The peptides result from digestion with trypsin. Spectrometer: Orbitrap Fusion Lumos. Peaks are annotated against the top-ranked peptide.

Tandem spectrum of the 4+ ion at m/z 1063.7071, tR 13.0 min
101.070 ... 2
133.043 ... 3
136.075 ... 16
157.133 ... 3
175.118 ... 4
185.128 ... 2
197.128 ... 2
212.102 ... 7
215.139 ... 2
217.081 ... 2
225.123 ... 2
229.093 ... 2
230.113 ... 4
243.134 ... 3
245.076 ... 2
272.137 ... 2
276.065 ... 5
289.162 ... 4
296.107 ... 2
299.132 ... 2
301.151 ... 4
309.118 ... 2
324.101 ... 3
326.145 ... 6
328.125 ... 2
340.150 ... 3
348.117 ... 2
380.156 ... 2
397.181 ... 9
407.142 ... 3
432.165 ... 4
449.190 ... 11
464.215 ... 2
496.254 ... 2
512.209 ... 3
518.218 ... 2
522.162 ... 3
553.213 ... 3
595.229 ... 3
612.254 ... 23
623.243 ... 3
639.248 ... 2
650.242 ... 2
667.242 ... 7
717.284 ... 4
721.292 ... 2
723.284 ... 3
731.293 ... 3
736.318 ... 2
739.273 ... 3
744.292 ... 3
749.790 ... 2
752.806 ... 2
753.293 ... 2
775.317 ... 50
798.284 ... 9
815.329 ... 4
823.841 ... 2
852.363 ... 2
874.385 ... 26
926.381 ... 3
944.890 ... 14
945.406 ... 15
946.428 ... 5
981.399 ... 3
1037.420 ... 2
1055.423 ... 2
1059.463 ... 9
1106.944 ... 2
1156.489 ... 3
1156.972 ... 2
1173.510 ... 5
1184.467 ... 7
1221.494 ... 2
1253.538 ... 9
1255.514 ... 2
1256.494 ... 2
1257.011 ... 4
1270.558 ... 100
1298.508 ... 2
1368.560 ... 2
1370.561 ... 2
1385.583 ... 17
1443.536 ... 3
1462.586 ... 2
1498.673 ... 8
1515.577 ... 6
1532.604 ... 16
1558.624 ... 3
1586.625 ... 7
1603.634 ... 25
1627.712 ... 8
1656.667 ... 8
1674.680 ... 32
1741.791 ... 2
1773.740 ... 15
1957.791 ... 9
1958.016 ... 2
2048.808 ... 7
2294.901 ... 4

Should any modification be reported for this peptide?
Yes, the following: carbamidomethylation on C18 and carbamidomethylation on C34.

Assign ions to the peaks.
175.12 y1 +R | 289.16 y2 +N | 449.19 y3 +C(cam) | 612.25 y4 +Y | 775.32 y5 +Y | 874.39 y6 +V | 1059.46 y8 +NA | 1173.51 y9 +N | 1270.56 y10 +P | 1385.58 y11 +D | 1498.67 y12 +L | 1627.71 y13 +E | 245.08 b2 +DE | 667.24 b6 | 798.28 b7 +M | 926.38 b8 +K | 1055.42 b9 +E | 1184.47 b10 +E | 1298.51 b11 +N | 731.29 b12^2 +Y | 1532.60 b13 +A | 1603.63 b14 +A | 1674.68 b15 +A | 1773.74 b16 +V | 944.89 b17^2 +D | 2048.81 b18 +C(cam) | 1156.97 b20^2 +YT | 1256.49 b22^2 +QA | 272.14 y2-17 | 432.17 y3-17 | 595.23 y4-17 | 1156.49 y9-17 | 1253.54 y10-17 | 1368.56 y11-17 | 1037.42 b9-18 | 1443.54 b12-18 | 1515.58 b13-17 | 1586.63 b14-17 | 1656.67 b15-18 | 2294.90 b20-18 | 217.08 a2 | 639.25 a6 | 157.13 internal AI-28 | 185.13 internal AI | 212.10 internal PN | 215.14 internal IE-28 | 225.12 internal IE-18 | 229.09 internal NN | 230.11 internal TQ | 243.13 internal IE | 276.07 internal DC(cam) | 296.11 internal C(cam)Y-28 | 301.15 internal TQA | 324.10 internal C(cam)Y | 326.15 internal PNN | 397.18 internal PNNA | 464.22 internal YTQA | 496.25 internal PNNAV | 101.07 imm(Q) | 133.04 imm(C(cam)) | 136.08 imm(Y)

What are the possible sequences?
DEGNNHMKEENYAAAVDC(cam)YTQAIELDPNNAVYYC(cam)NR 99%

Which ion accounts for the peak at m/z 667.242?
m/z 667.242 represents b6, namely the first 6 residues (DEGNNH), charge 1+.

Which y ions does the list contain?
y1, y2, y3, y4, y5, y6, y8, y9, y10, y11, y12 and y13.

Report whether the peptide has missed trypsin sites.
1, C-terminal to K8.

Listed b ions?
b2, b6, b7, b8, b9, b10, b11, b12, b13, b14, b15, b16, b17, b18, b20 and b22.